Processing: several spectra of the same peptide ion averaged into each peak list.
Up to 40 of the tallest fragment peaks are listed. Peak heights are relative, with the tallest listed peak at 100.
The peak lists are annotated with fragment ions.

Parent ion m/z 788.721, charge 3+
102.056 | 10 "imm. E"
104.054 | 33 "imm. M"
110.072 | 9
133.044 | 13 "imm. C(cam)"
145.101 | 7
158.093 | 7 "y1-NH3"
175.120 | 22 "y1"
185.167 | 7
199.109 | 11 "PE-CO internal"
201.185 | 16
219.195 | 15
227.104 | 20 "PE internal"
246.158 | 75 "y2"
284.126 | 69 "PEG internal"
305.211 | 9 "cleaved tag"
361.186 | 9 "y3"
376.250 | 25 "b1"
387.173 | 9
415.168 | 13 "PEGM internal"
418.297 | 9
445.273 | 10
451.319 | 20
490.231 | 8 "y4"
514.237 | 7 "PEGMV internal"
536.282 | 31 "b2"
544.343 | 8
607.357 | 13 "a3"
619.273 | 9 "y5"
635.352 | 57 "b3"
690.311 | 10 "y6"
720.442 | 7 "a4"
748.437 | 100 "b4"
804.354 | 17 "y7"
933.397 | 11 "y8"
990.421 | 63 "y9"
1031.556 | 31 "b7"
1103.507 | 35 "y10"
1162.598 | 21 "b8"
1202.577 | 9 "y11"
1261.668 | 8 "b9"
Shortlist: {"(itraq8)-AC(cam)VIPEGMVIGENAEEDAR": "very strong"}
Molecular formula: C91[13C]7H162N27[15N]O35S2; Monoisotopic mass: 2363.1404 Da; Share of listed intensity explained: 87%; Species: Escherichia coli

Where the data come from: The specimen is from Escherichia coli. Fragmentation = HCD.